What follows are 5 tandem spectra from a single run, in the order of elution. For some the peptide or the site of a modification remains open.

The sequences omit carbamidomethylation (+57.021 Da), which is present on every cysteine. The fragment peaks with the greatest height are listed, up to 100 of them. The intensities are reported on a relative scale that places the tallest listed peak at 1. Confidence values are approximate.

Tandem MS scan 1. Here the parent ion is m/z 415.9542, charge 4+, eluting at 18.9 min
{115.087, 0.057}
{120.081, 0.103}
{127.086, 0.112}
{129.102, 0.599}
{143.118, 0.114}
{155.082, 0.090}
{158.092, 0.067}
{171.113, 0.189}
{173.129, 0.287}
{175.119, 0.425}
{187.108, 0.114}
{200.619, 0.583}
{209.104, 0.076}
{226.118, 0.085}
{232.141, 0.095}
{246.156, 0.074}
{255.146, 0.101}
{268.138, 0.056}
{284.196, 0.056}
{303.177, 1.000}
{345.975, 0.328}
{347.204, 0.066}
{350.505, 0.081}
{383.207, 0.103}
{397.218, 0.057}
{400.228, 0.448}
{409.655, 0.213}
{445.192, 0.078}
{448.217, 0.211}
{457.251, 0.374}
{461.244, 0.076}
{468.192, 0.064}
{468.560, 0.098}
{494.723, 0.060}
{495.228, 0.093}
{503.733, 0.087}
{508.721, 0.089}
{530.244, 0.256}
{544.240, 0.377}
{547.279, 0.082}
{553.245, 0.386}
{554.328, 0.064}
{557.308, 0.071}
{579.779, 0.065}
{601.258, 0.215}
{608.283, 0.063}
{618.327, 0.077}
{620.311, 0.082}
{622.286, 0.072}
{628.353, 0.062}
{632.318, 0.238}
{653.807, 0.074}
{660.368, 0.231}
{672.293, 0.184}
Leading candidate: EKPQEGEVVAVGPGAR plus a calcium ion in place of two protons (+37.947 Da), site not determined, probability 90%
Interpreted peaks:
- 127.09: int(GP-CO)
- 143.12: int(VA-CO)
- 155.08: int(GP)
- 158.09: y1-NH3
- 171.11: int(VA)
- 175.12: y1
- 200.62: y4++
- 226.12: int(PQ)
- 246.16: y2
- 303.18: y3
- 383.21: y4-NH3
- 400.23: y4
- 409.66: b7-H2O++
- 457.25: y5
- 468.19: b8++
- 508.72: b9-H2O++
- 544.24: b10-H2O++
- 553.25: b10++
- 622.29: b12-H2O++
- 653.81: y13++

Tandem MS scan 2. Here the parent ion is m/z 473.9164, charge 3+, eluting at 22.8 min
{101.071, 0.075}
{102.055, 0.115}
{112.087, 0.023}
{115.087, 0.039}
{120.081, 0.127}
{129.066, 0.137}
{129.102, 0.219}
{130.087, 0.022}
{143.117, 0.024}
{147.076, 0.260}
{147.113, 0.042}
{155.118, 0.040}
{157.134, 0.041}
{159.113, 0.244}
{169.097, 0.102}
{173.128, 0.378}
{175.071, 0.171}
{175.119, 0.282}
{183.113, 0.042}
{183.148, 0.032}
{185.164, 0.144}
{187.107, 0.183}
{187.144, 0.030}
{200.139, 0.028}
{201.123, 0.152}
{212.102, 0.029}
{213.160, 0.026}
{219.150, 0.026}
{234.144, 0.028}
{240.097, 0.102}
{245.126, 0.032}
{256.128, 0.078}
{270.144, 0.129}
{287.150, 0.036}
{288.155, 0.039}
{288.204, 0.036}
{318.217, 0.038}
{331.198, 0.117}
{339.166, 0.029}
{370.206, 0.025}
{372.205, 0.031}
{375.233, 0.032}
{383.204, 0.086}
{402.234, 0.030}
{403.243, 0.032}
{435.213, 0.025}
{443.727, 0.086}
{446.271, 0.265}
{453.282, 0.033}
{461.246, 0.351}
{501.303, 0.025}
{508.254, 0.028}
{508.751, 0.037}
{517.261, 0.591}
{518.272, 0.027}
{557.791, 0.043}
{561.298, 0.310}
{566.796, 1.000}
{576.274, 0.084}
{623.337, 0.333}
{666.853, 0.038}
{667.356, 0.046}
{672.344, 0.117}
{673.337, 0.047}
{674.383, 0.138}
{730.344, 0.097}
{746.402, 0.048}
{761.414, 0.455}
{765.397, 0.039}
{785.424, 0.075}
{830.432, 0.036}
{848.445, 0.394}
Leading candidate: SSIVFRGPN(+0.98)GAASR, probability 99%
Mass error: +0.5 ppm
Bond coverage: 9 of 13
Interpreted peaks:
- 101.07: int(GA-CO)
- 112.09: imm(R-NH3)
- 120.08: imm(F)
- 129.07: int(GA)
- 147.08: a2
- 173.13: int(SI-CO)
- 175.07: b2
- 175.12: y1
- 183.11: int(SI-H2O)
- 185.16: int(IV-CO)
- 201.12: int(SI)
- 213.16: int(IV)
- 245.13: y2-NH3
- 270.14: b3-H2O
- 288.16: b3
- 403.24: int(VFR)
- 435.21: y9-NH3++
- 443.73: y9++
- 461.25: y5
- 508.25: y10-H2O++
- 508.75: y10-NH3++
- 517.26: y10++
- 557.79: y11-H2O++
- 566.80: y11++
- 576.27: y6
- 623.34: y12++
- 666.85: y13++
- 667.36: y13++ M+1
- 730.34: y8

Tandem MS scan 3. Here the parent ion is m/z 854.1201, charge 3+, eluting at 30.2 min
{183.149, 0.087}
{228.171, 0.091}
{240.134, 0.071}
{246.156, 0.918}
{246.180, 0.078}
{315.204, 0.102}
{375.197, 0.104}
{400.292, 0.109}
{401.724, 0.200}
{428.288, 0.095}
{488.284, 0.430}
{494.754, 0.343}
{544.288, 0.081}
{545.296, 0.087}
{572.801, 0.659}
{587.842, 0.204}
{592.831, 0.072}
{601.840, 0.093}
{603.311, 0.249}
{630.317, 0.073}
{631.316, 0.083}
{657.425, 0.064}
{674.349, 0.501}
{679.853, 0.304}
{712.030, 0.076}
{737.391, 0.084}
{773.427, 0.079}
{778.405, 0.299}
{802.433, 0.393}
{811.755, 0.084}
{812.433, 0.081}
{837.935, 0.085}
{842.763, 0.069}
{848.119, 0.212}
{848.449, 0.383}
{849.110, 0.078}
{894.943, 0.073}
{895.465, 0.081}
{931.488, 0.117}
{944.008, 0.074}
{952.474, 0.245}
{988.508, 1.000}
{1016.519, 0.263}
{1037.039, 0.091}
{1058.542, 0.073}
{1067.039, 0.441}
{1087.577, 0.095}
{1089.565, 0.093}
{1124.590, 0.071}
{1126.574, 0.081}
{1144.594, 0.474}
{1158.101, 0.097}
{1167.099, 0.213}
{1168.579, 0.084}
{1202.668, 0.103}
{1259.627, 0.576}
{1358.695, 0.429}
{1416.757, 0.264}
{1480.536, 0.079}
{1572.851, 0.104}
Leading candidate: unidentified

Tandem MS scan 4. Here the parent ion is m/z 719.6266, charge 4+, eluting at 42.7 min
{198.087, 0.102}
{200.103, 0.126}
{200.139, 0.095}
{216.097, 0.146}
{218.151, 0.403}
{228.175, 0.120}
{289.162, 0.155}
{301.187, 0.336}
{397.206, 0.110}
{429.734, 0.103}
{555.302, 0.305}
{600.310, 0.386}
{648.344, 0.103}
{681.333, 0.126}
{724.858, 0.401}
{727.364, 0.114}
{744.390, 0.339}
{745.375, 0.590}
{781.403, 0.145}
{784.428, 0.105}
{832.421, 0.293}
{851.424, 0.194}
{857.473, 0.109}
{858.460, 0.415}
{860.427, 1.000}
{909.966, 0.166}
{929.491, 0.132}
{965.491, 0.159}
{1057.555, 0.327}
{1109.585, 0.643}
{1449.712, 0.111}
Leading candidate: KVTTN(+0.98)AEIAQVGTISANGDKEVGEMIAK, probability 80%; else anything else, probability 20%
Interpreted peaks:
- 200.10: int(AQ)
- 200.14: y2-H2O
- 218.15: y2
- 228.18: b2
- 429.73: b8++
- 648.34: y6
- 681.33: y13++
- 724.86: y14++
- 727.36: b7-H2O
- 745.38: b7
- 781.40: y15++
- 784.43: b16-H2O++
- 851.42: y17-H2O++
- 858.46: b8
- 860.43: y17++
- 909.97: y18++
- 929.49: b9
- 965.49: y19-NH3++
- 1057.56: b10

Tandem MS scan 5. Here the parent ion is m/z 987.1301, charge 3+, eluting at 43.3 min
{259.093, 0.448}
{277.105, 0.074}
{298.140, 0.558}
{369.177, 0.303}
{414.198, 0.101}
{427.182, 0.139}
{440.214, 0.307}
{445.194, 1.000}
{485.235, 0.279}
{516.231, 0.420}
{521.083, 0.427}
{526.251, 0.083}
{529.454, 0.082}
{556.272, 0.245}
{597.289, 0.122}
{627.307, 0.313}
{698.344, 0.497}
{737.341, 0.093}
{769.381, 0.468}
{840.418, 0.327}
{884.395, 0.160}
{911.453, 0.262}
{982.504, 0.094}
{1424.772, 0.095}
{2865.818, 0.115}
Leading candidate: AAAAEAAAAAAAAPAVEEAPAEEAPAAEAPAEE, probability 90%
Mass error: -1.5 ppm
Bond coverage: 13 of 32
Termini: one end was not made by the enzyme
Interpreted peaks:
- 259.09: y2-H2O
- 277.11: y2
- 298.14: int(EAP)
- 369.18: int(EAPA)
- 414.20: b5
- 427.18: y4-H2O
- 440.21: int(PAAEA)
- 445.19: y4
- 485.24: b6
- 516.23: y5
- 526.25: int(PAVEE)
- 556.27: b7
- 597.29: int(PAVEEA)
- 627.31: b8
- 698.34: b9
- 769.38: b10
- 840.42: b11
- 884.40: y9
- 911.45: b12
- 982.50: b13

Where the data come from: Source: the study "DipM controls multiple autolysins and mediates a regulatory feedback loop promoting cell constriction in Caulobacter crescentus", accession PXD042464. Taxon: Caulobacter vibrioides. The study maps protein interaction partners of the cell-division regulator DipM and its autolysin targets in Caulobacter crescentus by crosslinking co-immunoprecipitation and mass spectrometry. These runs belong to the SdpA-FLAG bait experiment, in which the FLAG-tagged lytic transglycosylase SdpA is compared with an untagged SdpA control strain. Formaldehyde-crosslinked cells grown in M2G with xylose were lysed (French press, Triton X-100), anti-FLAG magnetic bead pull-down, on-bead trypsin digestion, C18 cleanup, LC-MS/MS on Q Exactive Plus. Recorded for this sample: strain: NA1000 derivative; material: cells; extract: anti-FLAG co-immunoprecipitation after formaldehyde crosslinking. Enzyme used for proteolysis: trypsin. The measurements used Q Exactive Plus as the mass spectrometer and HCD for fragmentation.